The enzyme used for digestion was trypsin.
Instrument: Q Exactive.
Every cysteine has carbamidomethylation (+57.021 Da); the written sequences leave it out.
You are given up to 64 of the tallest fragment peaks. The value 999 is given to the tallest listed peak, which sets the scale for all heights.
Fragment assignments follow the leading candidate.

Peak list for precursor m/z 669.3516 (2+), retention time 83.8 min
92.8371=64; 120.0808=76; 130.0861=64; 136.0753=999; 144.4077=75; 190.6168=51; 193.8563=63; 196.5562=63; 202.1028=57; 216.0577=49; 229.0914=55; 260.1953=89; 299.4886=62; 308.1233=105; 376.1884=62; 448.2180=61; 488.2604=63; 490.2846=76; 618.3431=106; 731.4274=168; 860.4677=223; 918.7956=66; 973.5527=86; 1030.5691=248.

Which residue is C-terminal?
Lysine, i.e. K.

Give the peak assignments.
y2 +LK = 260.1953, y4 +TE = 490.2846, y5 +Q = 618.3431, y6 +L = 731.4274, y7 +E = 860.4677, y8 +L = 973.5527, y9 +G = 1030.5691, b3 +SGY = 308.1233, y1-NH3 = 130.0861, imm Y = 136.0753

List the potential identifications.
  SGYGLELQTELK [confident, 99%]

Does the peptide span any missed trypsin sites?
There are none.

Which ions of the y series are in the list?
y2, y4, y5, y6, y7, y8 and y9.

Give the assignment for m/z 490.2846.
m/z: 490.2846 | Ion: y4 | Description: the last 4 residues (TELK), charge 1+